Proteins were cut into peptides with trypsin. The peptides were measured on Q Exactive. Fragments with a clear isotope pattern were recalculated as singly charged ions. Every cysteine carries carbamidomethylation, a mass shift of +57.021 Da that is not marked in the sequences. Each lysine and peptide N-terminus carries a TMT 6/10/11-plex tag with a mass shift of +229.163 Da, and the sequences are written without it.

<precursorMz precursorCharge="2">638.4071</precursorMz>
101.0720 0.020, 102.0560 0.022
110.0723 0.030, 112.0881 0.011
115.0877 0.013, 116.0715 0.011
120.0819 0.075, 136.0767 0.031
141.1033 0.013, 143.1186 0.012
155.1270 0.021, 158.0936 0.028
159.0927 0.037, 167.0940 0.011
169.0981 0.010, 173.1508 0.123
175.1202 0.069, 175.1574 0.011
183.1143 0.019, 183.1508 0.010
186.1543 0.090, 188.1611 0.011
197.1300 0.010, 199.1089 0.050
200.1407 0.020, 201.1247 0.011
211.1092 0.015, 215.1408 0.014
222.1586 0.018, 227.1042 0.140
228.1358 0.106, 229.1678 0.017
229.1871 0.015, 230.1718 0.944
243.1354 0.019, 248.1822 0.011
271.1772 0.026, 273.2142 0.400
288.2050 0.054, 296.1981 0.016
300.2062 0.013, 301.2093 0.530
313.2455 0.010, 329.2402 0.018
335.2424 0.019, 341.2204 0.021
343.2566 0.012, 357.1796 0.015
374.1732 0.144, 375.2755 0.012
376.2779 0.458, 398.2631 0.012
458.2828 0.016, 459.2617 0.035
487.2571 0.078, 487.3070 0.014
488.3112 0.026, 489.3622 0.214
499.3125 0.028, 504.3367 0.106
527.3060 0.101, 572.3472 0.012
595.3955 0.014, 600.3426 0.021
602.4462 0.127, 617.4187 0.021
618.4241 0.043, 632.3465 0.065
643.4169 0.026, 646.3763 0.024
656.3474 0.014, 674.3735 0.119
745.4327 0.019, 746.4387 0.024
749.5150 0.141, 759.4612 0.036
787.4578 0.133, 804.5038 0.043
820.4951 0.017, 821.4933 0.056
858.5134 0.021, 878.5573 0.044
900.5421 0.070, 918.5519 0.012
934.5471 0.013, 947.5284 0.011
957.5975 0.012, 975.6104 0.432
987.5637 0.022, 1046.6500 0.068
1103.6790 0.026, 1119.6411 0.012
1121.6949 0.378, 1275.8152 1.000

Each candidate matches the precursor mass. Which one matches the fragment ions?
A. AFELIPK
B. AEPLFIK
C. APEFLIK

APEFLIK, labeled C. Matched b and y ion counts: 5 for A, 9 for B and 13 for C.

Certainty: almost certain, 99%
Assignments: precursor at 1275.82 | cleaved tag at 230.17 | b1 at 301.21 | y1 at 376.28 | y6 at 975.61 | a1 at 273.21 | y2 at 489.36 | int PEF at 374.17 | y4 at 749.52 | b5 at 787.46 | y3 at 602.45 | b4 at 674.37 | b3 at 527.31 | int PEFL at 487.26 | Imm-F at 120.08 | b6 at 900.54 | y5 at 878.56 | a5 at 759.46 | a3 at 499.31 | y6++ at 488.31 | a4 at 646.38 | Imm-E at 102.06 | int PEFLI at 600.34 | y6-H2O at 957.60 | b2 at 398.26